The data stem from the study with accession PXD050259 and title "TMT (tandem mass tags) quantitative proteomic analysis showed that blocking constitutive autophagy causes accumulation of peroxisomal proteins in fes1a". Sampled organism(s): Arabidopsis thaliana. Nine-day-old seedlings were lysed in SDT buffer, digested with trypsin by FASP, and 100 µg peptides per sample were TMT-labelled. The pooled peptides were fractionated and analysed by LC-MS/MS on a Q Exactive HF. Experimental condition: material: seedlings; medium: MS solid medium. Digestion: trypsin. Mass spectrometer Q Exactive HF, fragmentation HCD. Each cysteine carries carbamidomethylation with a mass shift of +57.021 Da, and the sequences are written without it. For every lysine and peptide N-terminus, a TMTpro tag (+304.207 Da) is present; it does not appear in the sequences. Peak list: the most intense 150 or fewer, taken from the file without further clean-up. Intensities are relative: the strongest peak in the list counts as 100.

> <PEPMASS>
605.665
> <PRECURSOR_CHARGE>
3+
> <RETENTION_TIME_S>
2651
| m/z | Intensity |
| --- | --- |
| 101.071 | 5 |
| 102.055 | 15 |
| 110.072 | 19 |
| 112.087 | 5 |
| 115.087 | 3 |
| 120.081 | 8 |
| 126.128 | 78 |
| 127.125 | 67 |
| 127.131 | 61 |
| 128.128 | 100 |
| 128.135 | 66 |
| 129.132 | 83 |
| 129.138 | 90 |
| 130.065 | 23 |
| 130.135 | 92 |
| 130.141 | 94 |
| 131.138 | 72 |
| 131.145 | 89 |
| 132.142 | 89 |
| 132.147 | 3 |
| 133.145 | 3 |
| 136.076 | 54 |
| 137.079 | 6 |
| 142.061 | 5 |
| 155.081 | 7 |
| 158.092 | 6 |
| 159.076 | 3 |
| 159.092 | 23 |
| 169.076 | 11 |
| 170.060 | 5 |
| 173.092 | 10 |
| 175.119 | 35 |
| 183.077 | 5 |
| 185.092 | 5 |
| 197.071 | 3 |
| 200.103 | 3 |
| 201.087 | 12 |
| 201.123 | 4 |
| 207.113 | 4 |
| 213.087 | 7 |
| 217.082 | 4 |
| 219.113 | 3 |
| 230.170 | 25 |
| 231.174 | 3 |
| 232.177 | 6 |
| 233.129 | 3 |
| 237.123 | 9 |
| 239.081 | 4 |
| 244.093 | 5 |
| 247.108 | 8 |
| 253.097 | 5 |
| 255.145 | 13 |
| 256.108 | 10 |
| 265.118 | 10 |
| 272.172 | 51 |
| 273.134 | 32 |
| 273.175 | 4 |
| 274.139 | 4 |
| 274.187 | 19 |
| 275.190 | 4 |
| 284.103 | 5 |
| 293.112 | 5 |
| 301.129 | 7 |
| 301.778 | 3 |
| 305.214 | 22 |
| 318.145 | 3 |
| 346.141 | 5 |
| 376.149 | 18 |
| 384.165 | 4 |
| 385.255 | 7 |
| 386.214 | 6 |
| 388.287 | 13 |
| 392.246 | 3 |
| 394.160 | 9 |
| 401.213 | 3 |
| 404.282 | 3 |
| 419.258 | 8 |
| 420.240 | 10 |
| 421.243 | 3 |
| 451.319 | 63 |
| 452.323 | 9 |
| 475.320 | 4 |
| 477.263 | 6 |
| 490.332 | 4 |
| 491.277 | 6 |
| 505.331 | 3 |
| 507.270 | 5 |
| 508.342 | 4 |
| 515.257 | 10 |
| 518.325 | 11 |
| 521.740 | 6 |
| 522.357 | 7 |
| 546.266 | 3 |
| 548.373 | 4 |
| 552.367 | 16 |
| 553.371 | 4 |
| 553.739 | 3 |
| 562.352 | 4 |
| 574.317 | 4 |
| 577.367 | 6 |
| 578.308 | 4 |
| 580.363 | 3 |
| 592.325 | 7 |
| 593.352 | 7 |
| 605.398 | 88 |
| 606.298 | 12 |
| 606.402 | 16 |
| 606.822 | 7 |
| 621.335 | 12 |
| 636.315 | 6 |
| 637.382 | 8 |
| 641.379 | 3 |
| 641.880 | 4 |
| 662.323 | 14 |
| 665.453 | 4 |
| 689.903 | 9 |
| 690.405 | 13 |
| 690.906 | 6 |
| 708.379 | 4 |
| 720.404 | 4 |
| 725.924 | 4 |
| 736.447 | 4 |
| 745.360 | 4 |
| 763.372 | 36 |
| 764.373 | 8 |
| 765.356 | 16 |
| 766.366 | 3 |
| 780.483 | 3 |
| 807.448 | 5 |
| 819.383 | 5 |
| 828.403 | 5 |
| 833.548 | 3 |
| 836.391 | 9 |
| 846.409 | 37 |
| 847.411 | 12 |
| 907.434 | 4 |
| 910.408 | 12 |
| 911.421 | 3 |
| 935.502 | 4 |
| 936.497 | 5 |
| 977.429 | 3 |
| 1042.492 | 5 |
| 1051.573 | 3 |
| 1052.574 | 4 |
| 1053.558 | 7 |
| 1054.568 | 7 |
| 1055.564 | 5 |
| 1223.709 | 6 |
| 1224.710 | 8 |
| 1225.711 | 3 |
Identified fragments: y1 = 451.319, y2 = 552.367, y3 = 665.453, y4 = 780.483, b1 = 392.246, b2 = 507.270, b3 = 636.315, b4 = 765.356, b5 = 836.391, b6 = 907.434, immonium Q = 101.071, immonium E = 102.055, whole tag = 305.214, reporter ion = 126.128, reporter ion = 127.125, reporter ion = 127.131, reporter ion = 128.128, reporter ion = 128.135, reporter ion = 129.132, reporter ion = 129.138, reporter ion = 130.135, reporter ion = 130.141, reporter ion = 131.138, reporter ion = 131.145, reporter ion = 132.142, reporter ion = 132.147, reporter ion = 133.145, y1 iso1 = 452.323, y2 iso1 = 553.371, b4 iso1 = 766.366
Best hit: SDEEAAQDLTK (0.90)
Chemical formula: C64[13C]14H129N15[15N]4O29; Theoretical neutral mass: 1813.9555 Da; Matched intensity: 52%; Bond coverage: 10 of 10; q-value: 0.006; Precursor neutral mass: 1813.973 Da; Order not shown by the fragments: none